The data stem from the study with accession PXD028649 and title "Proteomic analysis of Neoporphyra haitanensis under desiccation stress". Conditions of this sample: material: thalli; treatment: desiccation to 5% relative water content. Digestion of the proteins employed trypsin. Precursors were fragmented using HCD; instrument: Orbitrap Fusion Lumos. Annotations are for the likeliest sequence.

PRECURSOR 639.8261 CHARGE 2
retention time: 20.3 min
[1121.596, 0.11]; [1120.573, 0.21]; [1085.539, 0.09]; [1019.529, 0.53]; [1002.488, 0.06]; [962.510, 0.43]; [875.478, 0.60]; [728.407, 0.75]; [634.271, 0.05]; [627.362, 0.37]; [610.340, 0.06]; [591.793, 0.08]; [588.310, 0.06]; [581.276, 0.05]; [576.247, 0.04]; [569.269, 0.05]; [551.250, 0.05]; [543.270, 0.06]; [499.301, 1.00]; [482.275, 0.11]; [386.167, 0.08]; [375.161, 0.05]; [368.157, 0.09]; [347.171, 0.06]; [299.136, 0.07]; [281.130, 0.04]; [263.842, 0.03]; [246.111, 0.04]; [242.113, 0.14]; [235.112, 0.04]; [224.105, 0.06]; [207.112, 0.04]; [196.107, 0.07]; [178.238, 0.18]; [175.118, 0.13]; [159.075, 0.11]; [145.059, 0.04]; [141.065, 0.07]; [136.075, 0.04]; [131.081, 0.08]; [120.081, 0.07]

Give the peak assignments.
y1 = 175.118, y4 = 499.301, y5 = 627.362, y6 = 728.407, y7 = 875.478, y8 = 962.510, y9 = 1019.529, y10 = 1120.573, b2 = 159.075, b6 = 551.250, y4-NH3 = 482.275, y5-NH3 = 610.340, y9-NH3 = 1002.488, b2-H2O = 141.065, b3-H2O = 242.113, b4-H2O = 299.136, b5-H2O = 386.167, a2 = 131.081, int GS = 145.059, int TGS = 246.111, immonium F = 120.081

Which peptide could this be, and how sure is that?
GTTGSFTQPNLR (secure, 99%)

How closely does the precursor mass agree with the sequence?
By calculation the m/z is 639.8255, which means an error of +1.0 ppm.